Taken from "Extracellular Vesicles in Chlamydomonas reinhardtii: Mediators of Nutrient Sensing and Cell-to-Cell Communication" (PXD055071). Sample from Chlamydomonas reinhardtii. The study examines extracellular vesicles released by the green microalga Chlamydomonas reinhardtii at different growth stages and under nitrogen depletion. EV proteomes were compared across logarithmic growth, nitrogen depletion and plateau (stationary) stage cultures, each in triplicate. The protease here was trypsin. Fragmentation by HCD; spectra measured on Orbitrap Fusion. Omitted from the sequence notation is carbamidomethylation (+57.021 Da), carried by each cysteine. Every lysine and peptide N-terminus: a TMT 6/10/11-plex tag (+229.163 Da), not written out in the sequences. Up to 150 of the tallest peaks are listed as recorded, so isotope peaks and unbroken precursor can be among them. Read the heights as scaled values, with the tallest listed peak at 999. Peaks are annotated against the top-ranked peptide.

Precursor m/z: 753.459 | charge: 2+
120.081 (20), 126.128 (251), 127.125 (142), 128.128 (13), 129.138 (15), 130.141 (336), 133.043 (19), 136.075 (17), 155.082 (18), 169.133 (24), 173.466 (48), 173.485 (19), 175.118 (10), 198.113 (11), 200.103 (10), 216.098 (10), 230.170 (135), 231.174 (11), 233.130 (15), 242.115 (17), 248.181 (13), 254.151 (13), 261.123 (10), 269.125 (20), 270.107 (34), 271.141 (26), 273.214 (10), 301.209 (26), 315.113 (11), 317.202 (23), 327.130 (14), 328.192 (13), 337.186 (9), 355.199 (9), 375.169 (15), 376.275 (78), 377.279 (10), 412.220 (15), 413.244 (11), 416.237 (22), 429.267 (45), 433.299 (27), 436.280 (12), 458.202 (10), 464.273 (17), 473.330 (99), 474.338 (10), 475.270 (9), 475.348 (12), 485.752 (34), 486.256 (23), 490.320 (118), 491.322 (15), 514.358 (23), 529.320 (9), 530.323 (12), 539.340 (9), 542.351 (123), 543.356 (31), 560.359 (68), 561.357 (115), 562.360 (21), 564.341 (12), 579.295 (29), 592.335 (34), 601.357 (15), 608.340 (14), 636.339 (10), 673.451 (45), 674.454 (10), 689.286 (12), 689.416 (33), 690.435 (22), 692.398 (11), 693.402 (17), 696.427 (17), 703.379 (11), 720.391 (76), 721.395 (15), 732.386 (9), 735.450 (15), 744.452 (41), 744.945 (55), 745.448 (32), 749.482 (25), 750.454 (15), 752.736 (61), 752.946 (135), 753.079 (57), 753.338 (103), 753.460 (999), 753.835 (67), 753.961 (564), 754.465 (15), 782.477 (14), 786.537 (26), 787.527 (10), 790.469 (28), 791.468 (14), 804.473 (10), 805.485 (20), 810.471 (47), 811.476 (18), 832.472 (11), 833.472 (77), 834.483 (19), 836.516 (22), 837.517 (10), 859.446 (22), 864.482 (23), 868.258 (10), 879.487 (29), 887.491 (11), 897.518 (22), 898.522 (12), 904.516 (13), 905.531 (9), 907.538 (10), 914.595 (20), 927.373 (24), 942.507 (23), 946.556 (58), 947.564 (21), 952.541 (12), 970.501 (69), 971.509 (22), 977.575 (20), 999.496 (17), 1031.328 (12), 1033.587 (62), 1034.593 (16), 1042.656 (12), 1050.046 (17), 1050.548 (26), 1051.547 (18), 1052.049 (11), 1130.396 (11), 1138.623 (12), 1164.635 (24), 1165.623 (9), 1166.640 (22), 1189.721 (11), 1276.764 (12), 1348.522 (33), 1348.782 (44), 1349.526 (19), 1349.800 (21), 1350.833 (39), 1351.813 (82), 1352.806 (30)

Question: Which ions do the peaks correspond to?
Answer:
120.081: imm. F
126.128: reporter
127.125: reporter
128.128: reporter
129.138: reporter
130.141: reporter
230.170: intact tag
231.174: intact tag isotope
317.202: b1
376.275: y1
377.279: y1 isotope
436.280: a2
464.273: b2
473.330: y2
542.351: y3-H2O
543.356: y3-H2O isotope
560.359: y3
564.341: a3
592.335: b3
673.451: y4
674.454: y4 isotope
692.398: a4
703.379: b4-NH3
720.391: b4
721.395: b4 isotope
744.452: precursor-H2O++
744.945: precursor-NH3++
745.448: precursor-NH3++ isotope
753.460: precursor++
753.961: precursor++ isotope
754.465: precursor++ 2nd isotope
786.537: y5
805.485: a5
833.472: b5
914.595: y6
946.556: b6
947.564: b6 isotope
1033.587: b7
1034.593: b7 isotope
1042.656: y7
1189.721: y8

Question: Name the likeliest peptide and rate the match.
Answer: SFQQIISPK, confident, 99%

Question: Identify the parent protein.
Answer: Rhodanese domain-containing protein (CHLRE_06g271200v5, A0A2K3DNE4), residues 580 to 588.